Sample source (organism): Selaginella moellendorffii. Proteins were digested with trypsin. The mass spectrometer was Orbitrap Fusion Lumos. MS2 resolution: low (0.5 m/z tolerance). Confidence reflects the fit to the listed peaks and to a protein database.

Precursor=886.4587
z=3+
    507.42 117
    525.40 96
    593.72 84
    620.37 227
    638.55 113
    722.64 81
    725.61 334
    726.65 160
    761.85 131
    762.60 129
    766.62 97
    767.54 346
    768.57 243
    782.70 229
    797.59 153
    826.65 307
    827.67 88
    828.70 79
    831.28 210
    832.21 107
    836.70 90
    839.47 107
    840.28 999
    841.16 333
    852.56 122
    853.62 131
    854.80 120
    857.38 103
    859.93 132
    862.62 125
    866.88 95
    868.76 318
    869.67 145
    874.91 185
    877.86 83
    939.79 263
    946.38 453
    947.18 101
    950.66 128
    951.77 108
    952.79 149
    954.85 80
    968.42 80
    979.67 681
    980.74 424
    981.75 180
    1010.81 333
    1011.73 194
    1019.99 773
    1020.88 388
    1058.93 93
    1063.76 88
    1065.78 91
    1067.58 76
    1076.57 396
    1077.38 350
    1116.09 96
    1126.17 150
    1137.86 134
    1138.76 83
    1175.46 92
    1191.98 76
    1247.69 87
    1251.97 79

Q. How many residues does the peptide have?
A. Number of residues: 23.

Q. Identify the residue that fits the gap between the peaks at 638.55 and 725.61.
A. That is a gap of 87.06, so it matches serine (S) (residue mass 87.03).

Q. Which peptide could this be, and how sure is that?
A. DYEVLFLVDPIDEVALTSLQSYK
Conf.: 99%
Runners-up: none close

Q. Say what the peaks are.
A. [(840.28, "y15^2+"), (1019.99, "y18^2+"), (979.67, "b8"), (946.38, "y17^2+"), (980.74, "b8 iso1"), (1076.57, "y19^2+"), (767.54, "b6"), (725.61, "y6"), (1010.81, "y9 or b18^2+"), (826.65, "y7"), (939.79, "y8"), (782.70, "y14^2+"), (726.65, "y6 iso1"), (862.62, "b7-H2O"), (507.42, "b4"), (638.55, "y5"), (525.40, "y4"), (827.67, "y7 iso1")]

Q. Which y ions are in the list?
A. y4, y5, y6, y7, y8, y14, y15, y17, y18 and y19.

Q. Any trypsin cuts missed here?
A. There are none.